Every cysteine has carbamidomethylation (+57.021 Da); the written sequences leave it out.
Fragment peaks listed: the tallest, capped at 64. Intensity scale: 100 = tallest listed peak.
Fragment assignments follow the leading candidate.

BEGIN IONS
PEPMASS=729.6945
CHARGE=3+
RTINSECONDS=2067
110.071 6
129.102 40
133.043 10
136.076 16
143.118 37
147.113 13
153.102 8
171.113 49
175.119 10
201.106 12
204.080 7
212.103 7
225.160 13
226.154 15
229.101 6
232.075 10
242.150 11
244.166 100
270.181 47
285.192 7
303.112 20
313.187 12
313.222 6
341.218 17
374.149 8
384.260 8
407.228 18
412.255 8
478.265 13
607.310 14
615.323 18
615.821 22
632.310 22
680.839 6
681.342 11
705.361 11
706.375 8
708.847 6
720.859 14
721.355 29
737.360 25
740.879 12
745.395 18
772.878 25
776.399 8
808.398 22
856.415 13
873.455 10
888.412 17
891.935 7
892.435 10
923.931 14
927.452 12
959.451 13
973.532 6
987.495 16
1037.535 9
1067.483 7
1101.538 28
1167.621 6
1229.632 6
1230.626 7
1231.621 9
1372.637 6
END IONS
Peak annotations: {"147.113": "y1 +K", "244.166": "y2 +P", "407.228": "y3 +Y", "478.265": "y4 +A", "607.310": "y5 +E", "706.375": "y6 +V", "1037.535": "y9 +AM(+15.99)I", "1231.621": "y11 +GH", "708.847": "y13²⁺ +GQ", "737.360": "y14²⁺ +G", "772.878": "y15²⁺ +A", "808.398": "y16²⁺ +A", "888.412": "y17²⁺ +C", "923.931": "y18²⁺ +A", "959.451": "y19²⁺ +A", "171.113": "b2 +GL", "270.181": "b3 +V", "341.218": "b4 +A", "412.255": "b5 +A", "129.102": "y1-H2O", "226.154": "y2-H2O", "973.532": "y9-CH4SO", "1167.621": "y11-CH4SO", "705.361": "y14-CH4SO²⁺", "740.879": "y15-CH4SO²⁺", "776.399": "y16-CH4SO²⁺", "856.415": "y17-CH4SO²⁺", "891.935": "y18-CH4SO²⁺", "927.452": "y19-CH4SO²⁺", "153.102": "b2-H2O", "143.118": "a2", "313.222": "a4", "384.260": "a5", "204.080": "internal-AC-CO", "232.075": "internal-AC", "242.150": "internal-VAA", "303.112": "internal-AAC", "374.149": "internal-AACA", "110.071": "immonium H", "133.043": "immonium C(cam)", "136.076": "immonium Y", "892.435": "y18-CH4SO²⁺ iso1"}
First choice: GLVAACAAGGQGHAM(+15.99)IVEAYPK
Assignment confidence: 99%
Calculated monoisotopic mass: 2186.0612 Da | Error: +0.2 ppm | Matched intensity: 71% | Cleavages seen: 16 of 21 | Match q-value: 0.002 | Neutral mass: 2186.062 Da | Residues whose order the peaks leave open: G1-L2, G10-Q11, G12-H13, A14-I16

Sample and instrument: The biological material was derived from Homo sapiens. Conditions of this sample: material: right atrium biopsy; clinical group: mitral valve regurgitation; fraction: 10. The protein sample was treated with trypsin for digestion. Spectra were acquired by HCD fragmentation; the instrument was Q Exactive.